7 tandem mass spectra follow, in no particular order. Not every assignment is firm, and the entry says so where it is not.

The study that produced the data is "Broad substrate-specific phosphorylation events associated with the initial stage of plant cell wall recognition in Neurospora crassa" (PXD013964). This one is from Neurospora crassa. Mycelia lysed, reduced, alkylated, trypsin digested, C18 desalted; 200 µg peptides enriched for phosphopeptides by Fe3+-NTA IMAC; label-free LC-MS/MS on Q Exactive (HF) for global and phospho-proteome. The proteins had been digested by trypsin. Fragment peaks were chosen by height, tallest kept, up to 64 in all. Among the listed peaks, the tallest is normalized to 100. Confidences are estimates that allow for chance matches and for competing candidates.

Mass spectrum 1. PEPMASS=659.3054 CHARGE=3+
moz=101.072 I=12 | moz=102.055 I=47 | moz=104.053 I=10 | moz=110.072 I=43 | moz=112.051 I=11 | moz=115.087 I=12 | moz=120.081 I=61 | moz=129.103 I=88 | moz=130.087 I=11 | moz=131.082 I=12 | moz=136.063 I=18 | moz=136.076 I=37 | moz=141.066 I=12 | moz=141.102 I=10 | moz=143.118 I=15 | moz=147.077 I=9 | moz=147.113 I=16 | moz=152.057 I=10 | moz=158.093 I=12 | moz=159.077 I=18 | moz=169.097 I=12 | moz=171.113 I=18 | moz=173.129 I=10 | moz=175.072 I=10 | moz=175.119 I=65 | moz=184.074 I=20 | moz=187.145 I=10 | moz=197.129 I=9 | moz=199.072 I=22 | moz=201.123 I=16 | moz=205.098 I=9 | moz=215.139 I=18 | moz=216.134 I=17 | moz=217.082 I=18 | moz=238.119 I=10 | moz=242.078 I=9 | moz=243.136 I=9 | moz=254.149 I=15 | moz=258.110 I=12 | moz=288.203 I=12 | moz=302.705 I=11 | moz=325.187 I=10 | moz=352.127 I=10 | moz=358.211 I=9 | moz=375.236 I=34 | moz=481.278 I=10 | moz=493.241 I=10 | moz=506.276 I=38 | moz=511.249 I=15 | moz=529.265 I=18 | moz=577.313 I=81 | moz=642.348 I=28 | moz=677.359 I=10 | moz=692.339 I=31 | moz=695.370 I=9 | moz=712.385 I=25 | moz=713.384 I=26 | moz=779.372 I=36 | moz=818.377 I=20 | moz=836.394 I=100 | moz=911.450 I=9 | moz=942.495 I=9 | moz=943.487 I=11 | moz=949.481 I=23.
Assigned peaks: 175.119 -> y1; 288.203 -> y2; 375.236 -> y3; 506.276 -> y4; 577.313 -> y5; 692.339 -> y6; 779.372 -> y7; 836.394 -> y8; 949.481 -> y9; 175.072 -> b2; 158.093 -> y1-NH3; 358.211 -> y3-NH3; 818.377 -> y8-H2O; 258.110 -> b3-H2O; 529.265 -> b6-H3PO4; 642.348 -> b7-H3PO4; 713.384 -> b8-H3PO4; 147.077 -> a2; 131.082 -> int AS-CO; 141.066 -> int AS-H2O; 143.118 -> int LG-CO; 159.077 -> int AS; 171.113 -> int LG; 173.129 -> int SI-CO; 187.145 -> int TL-CO; 197.129 -> int TL-H2O; 199.072 -> int SE-H2O; 201.123 -> int SI; 215.139 -> int TL; 217.082 -> int SE; 243.136 -> int EL; 352.127 -> int LS[Phospho]A; 102.055 -> immonium E; 104.053 -> immonium M
Candidate sequences:
  SSTLS[Phospho]ALASELGSDAMSIR 0.55
  SST[Phospho]LSALASELGSDAMSIR 0.25
  SS[Phospho]TLSALASELGSDAMSIR 0.05
  SSTLSALAS[Phospho]ELGSDAMSIR 0.05
Positional isomers that this scan does not fully resolve.

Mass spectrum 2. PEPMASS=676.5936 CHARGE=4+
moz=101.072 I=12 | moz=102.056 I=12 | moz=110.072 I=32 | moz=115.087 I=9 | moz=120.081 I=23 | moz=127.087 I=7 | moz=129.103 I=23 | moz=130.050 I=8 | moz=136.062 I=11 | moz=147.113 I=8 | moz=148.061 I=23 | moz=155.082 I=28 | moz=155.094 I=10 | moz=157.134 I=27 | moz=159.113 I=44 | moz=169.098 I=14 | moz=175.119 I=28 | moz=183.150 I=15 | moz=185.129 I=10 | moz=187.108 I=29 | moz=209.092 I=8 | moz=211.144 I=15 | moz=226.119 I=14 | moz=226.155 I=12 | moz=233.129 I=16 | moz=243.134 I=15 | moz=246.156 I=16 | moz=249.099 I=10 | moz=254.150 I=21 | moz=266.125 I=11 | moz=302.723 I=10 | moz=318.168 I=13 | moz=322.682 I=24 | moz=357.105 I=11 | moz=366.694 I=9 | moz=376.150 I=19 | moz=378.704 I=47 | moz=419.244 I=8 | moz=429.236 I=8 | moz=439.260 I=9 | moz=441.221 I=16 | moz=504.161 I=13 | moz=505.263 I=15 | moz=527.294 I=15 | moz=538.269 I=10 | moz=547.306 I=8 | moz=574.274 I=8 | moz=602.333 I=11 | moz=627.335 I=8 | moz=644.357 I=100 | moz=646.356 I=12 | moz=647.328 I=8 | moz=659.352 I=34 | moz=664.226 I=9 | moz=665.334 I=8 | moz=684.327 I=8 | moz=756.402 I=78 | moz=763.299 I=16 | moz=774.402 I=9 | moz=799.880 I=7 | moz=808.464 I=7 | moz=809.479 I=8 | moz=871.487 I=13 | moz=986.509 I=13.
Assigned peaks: 175.119 -> y1; 246.156 -> y2; 602.333 -> y6; 659.352 -> y7; 756.402 -> y8; 378.704 -> y8^2; 684.327 -> b13^2; 527.294 -> y5-H2O; 441.221 -> b5-H3PO4; 538.269 -> b6-H3PO4; 318.168 -> b7-H3PO4^2; 366.694 -> b8-H3PO4^2; 254.150 -> int PGV; 102.056 -> immonium E
Candidate sequences:
  ASRGS[Phospho]PPPPETPIVEPGVVPGGGIEAR 0.75
  AS[Phospho]RGSPPPPETPIVEPGVVPGGGIEAR 0.10
Positional isomers that this scan does not fully resolve.

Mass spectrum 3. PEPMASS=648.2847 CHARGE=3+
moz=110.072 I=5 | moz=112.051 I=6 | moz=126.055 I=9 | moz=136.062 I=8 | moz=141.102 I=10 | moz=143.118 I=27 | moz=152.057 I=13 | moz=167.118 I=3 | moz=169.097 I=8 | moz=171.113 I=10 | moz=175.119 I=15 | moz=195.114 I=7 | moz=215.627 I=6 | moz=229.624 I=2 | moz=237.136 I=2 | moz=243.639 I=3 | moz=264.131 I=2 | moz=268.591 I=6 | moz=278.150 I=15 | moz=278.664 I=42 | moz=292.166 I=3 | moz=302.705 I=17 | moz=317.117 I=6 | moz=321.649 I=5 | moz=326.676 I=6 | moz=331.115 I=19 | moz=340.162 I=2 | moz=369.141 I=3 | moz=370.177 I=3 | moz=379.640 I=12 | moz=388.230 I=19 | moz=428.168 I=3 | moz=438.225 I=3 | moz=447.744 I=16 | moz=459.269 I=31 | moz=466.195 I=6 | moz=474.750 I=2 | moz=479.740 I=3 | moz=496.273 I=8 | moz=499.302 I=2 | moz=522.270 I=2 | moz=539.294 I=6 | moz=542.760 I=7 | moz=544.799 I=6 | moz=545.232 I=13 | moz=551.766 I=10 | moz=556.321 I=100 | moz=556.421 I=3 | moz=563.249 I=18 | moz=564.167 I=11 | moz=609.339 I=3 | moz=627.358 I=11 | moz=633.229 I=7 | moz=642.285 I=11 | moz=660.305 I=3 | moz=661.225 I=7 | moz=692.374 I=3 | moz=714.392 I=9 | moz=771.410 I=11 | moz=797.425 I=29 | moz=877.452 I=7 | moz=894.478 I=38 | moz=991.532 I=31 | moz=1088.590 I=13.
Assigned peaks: 175.119 -> y1; 388.230 -> y4; 459.269 -> y5; 556.321 -> y6; 278.664 -> y6^2; 627.358 -> y7; 714.392 -> y8; 771.410 -> y9; 171.113 -> b2; 609.339 -> b6; 539.294 -> y6-NH3; 692.374 -> b7-H3PO4; 143.118 -> a2; 642.285 -> parent-H2O^3; 141.102 -> int AP-CO; 169.097 -> int AP; 237.136 -> int HV; 340.162 -> int TTH; 110.072 -> immonium H
Candidate sequences:
  GLTTHVT[Phospho]GGS[Phospho]TGSAPAGGVR 0.45
  GLTTHVT[Phospho]GGST[Phospho]GSAPAGGVR 0.25
  GLTTHVTGGS[Phospho]T[Phospho]GSAPAGGVR 0.15
  GLTT[Phospho]HVTGGS[Phospho]TGSAPAGGVR 0.05
Positional isomers that this scan does not fully resolve.

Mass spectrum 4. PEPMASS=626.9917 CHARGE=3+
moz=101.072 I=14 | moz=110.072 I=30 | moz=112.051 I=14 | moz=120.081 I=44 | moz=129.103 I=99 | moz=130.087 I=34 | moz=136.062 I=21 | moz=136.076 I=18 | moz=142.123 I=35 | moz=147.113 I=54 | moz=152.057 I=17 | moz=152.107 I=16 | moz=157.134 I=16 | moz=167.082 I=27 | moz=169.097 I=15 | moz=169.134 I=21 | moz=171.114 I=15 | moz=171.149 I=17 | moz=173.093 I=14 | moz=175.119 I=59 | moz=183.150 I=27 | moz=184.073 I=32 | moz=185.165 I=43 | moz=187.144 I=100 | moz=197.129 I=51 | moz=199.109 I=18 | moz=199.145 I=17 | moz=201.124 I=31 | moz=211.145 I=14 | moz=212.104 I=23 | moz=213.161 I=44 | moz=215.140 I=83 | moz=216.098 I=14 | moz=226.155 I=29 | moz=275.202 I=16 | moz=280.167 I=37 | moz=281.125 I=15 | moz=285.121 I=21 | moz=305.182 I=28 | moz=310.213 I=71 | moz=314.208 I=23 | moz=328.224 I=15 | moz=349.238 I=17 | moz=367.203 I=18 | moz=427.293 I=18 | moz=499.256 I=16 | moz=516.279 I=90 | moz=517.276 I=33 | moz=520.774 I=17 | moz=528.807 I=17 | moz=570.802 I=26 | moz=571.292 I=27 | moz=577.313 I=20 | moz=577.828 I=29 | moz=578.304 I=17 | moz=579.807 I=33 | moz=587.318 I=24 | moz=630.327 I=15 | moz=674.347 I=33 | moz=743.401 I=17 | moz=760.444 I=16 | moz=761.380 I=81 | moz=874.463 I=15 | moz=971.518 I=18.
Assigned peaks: 147.113 -> y1; 305.182 -> y3; 516.279 -> y5; 587.318 -> y6; 674.347 -> y7; 761.380 -> y8; 874.463 -> y9; 971.518 -> y10; 215.140 -> b2; 328.224 -> b3; 427.293 -> b4; 129.103 -> y1-H2O; 130.087 -> y1-NH3; 201.124 -> y2-NH3; 499.256 -> y5-NH3; 520.774 -> y11-H3PO4^2; 197.129 -> b2-H2O; 310.213 -> b3-H2O; 187.144 -> a2; 169.097 -> int AP; 171.149 -> int VV-CO; 183.150 -> int PL-CO; 185.165 -> int LV-CO; 199.145 -> int VV; 211.145 -> int PL; 212.104 -> int PN; 213.161 -> int LV; 216.098 -> int TN; 314.208 -> int TLV
Candidate sequences:
  LTLVVTNS[Phospho]PLSSAPNSAK 0.98

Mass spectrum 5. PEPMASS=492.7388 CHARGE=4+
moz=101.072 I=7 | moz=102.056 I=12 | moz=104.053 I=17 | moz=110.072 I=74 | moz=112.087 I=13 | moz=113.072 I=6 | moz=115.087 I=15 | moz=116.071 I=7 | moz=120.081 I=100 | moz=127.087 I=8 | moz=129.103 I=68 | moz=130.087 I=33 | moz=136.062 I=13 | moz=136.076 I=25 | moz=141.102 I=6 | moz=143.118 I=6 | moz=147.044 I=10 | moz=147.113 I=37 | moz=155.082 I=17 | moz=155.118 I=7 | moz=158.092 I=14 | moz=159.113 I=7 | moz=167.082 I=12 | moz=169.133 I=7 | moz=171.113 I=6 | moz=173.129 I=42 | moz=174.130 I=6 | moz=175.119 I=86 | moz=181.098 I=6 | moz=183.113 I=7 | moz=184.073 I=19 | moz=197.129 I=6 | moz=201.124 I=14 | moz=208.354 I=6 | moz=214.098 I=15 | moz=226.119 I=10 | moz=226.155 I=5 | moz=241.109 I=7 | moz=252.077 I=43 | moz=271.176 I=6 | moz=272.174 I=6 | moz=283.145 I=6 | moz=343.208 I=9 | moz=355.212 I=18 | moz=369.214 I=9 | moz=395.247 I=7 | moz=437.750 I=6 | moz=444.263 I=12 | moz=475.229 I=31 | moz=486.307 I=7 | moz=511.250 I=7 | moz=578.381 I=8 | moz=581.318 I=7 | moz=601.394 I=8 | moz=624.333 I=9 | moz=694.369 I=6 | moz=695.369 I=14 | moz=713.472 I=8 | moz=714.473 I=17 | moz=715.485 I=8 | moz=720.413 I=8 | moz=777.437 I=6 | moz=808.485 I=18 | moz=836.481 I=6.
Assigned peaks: 175.119 -> y1; 343.208 -> y3; 444.263 -> y4; 581.318 -> y5; 777.437 -> y7; 437.750 -> y8^2; 201.124 -> b2; 158.092 -> y1-NH3; 183.113 -> b2-H2O; 173.129 -> a2; 110.072 -> immonium H; 112.087 -> immonium R-NH3; 174.130 -> a2 13C
Candidate sequences:
  SISLSSHSNT[Phospho]PPVHTPAR 0.25
  SISLS[Phospho]SHSNTPPVHTPAR 0.20
  SIS[Phospho]LSSHSNTPPVHTPAR 0.15
  SISLSS[Phospho]HSNTPPVHTPAR 0.10
Positional isomers that this scan does not fully resolve.

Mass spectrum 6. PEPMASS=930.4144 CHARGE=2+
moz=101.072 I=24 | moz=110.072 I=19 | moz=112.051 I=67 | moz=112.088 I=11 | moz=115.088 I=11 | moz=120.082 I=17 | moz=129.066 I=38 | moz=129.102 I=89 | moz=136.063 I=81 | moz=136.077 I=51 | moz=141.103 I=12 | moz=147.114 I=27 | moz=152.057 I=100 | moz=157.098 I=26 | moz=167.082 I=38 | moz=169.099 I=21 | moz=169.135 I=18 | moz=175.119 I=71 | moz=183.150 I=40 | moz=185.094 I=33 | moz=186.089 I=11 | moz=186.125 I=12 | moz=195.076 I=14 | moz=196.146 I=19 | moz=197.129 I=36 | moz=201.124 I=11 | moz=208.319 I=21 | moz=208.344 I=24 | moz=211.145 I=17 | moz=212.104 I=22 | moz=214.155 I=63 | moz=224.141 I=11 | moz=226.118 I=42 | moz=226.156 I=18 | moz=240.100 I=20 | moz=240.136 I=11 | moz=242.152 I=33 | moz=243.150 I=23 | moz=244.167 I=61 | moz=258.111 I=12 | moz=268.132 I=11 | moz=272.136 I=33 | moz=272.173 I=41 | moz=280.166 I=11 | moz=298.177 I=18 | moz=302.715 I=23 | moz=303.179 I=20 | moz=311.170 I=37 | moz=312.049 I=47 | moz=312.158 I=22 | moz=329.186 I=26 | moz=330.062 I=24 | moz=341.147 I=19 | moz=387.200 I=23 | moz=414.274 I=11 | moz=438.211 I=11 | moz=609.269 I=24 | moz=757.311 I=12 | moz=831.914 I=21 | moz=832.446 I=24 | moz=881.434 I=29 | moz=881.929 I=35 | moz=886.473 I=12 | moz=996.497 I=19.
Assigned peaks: 147.114 -> y1; 244.167 -> y2; 609.269 -> y5; 242.152 -> b2; 329.186 -> b3; 129.102 -> y1-H2O; 226.156 -> y2-H2O; 224.141 -> b2-H2O; 311.170 -> b3-H2O; 312.158 -> b3-NH3; 101.072 -> a1; 214.155 -> a2; 881.434 -> parent-H3PO4^2; 280.166 -> int ISP-H2O; 298.177 -> int ISP; 881.929 -> parent-H3PO4^2 13C
Candidate sequences:
  QISPLSTSGNVS[Phospho]PTS[Phospho]PK 0.35
  QISPLS[Phospho]TSGNVSPTS[Phospho]PK 0.20
  QISPLST[Phospho]SGNVSPTS[Phospho]PK 0.15
  QISPLSTS[Phospho]GNVSPTS[Phospho]PK 0.10
Positional isomers that this scan does not fully resolve.

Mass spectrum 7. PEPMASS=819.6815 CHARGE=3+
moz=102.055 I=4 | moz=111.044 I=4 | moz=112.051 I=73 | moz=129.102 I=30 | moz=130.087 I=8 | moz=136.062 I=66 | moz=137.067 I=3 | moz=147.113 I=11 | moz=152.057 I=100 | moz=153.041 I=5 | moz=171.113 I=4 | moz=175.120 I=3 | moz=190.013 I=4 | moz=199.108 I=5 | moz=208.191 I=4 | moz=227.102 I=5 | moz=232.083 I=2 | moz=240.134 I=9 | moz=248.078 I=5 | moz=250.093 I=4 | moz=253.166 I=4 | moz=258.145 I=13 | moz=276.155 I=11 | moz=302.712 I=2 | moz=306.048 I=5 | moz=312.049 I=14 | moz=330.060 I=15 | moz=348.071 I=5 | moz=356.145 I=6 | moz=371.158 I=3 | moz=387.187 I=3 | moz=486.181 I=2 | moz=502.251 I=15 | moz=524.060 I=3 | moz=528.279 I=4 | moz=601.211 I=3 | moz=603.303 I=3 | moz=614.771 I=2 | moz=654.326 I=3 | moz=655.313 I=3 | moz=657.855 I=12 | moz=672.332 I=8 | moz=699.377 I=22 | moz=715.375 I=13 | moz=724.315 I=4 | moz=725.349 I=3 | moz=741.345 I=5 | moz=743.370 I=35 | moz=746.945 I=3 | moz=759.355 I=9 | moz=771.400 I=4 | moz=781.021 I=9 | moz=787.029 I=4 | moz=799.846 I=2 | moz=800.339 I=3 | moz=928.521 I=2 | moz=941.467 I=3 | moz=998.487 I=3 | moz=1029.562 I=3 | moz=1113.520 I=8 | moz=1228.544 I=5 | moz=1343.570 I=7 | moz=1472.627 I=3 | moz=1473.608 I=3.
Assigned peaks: 147.113 -> y1; 276.155 -> y2; 502.251 -> y4; 603.303 -> y5; 528.279 -> b4; 672.332 -> b6; 743.370 -> b7; 941.467 -> b9; 998.487 -> b10; 1113.520 -> b11; 1228.544 -> b12; 614.771 -> b12^2; 1343.570 -> b13; 1472.627 -> b14; 129.102 -> y1-H2O; 130.087 -> y1-NH3; 258.145 -> y2-H2O; 387.187 -> y3-H2O; 759.355 -> y7-H3PO4; 253.166 -> b2-NH3; 654.326 -> b6-H2O; 655.313 -> b6-NH3; 715.375 -> a7; 787.029 -> parent-H3PO4^3; 356.145 -> int PEE; 371.158 -> int PTGD; 486.181 -> int PTGDD; 601.211 -> int PTGDDD; 102.055 -> immonium E
Candidate sequences:
  LREEGSAPTGDDDEKS[Phospho]STPEEK 0.50
  LREEGSAPTGDDDEKSS[Phospho]TPEEK 0.40
  LREEGSAPTGDDDEKSST[Phospho]PEEK 0.05
Positional isomers that this scan does not fully resolve.